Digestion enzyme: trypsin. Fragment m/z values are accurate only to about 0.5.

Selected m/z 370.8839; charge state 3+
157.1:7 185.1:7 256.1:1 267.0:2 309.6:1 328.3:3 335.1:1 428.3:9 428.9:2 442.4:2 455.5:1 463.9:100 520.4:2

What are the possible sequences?
ALAEAGRPLGR
ID confidence: high

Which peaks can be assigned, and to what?
y9++ = 463.9 | y8++ = 428.3 | b2 = 185.1 | y4 = 442.4 | y10++ = 520.4

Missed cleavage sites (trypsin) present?
Count: 0.